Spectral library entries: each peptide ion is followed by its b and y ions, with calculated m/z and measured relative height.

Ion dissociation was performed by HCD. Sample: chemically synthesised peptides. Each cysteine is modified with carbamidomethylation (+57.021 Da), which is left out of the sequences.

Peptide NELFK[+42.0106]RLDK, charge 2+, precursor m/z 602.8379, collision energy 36
147.113 20 y1
244.093 83 b2
262.140 14 y2
357.177 29 b3
375.224 4 y3
424.753 18 y6 2+
481.295 27 y7 2+
531.325 21 y4
545.816 9 y8 2+
701.430 46 y5
848.499 100 y6
961.583 78 y7
1058.563 16 b8
1090.625 7 y8

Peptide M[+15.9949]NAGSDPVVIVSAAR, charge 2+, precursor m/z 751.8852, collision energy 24
175.119 4 y1
246.156 5 y2
262.086 75 b2
317.193 5 y3
333.123 72 b3
390.144 13 b4
404.225 33 y4
456.287 6 y9 2+
477.176 9 b5
503.294 35 y5
592.203 45 b6
616.378 43 y6
621.346 5 y13 2+
678.367 2 y14 2+
715.446 22 y7
788.324 5 b8
814.515 4 y8
887.393 9 b9
911.567 100 y9
1000.477 6 b10
1026.594 29 y10
1099.545 4 b11
1113.626 18 y11
1170.648 68 y12
1241.685 24 y13
1355.728 3 y14

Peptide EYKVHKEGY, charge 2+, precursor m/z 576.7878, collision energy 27
182.081 22 y1
239.103 28 y2
430.735 55 y7 2+
457.740 16 b7 2+
496.240 41 y4
512.267 82 y8 2+
520.277 30 b4
633.299 100 y5
732.367 63 y6
860.462 41 y7
971.495 16 b8

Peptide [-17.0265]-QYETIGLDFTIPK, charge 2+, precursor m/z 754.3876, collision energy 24
147.113 6 y1
244.166 64 y2
275.103 4 b2
357.250 7 y3
404.145 8 b3
505.193 26 b4
618.277 15 b5
675.298 18 b6
720.393 18 y6
788.383 9 b7
833.477 9 y7
890.498 100 y8
1003.582 10 y9
1050.478 4 b9

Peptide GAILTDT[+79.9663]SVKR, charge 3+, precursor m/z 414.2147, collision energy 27
129.066 14 b2
175.119 30 y1
242.150 30 b3
303.214 10 y2
335.668 5 y5 2+
393.181 9 y6 2+
402.282 6 y3
443.705 100 y7 2+
489.314 24 y4
556.789 16 y9 2+
785.355 9 y6
886.403 17 y7

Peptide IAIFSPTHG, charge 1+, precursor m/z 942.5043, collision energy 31
185.128 12 b2
213.098 59 y2
298.213 13 b3
314.146 14 y3
411.199 100 y4
498.231 43 y5
532.313 4 b5
645.299 20 y6
730.413 5 b7
758.383 12 y7
829.420 5 y8
867.472 13 b8

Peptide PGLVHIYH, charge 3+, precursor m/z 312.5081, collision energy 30
155.081 23 b2
156.077 100 y1
252.650 6 b5 2+
268.166 31 b3
285.145 54 y4 2+
319.140 60 y2
334.679 13 y5 2+
367.234 6 b4
419.732 7 y7 2+
432.224 22 y3
504.293 6 b5
569.283 19 y4
668.352 8 y5

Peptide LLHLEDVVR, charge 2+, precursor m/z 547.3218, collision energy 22
175.119 2 y1
227.175 3 b2
364.234 15 b3
373.256 4 y3
434.238 100 y7 2+
477.318 5 b4
488.283 3 y4
490.780 10 y8 2+
606.361 2 b5
617.325 11 y5
721.388 2 b6
730.409 16 y6
867.468 8 y7
919.525 1 b8

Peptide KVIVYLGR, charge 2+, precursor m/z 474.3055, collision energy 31
175.119 4 y1
228.171 8 b2
232.140 3 y2
341.255 5 b3
345.224 5 y3
440.323 2 b4
508.288 25 y4
607.356 40 y5
720.440 100 y6
819.509 36 y7

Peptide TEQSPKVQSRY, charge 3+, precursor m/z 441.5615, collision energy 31
231.098 26 b2
338.182 3 y2
390.722 20 y6 2+
425.214 26 y3
439.248 69 y7 2+
446.188 2 b4
482.764 53 y8 2+
546.793 14 y9 2+
553.273 76 y4
611.315 17 y10 2+
652.341 97 y5
780.436 34 y6
877.489 100 y7
964.521 20 y8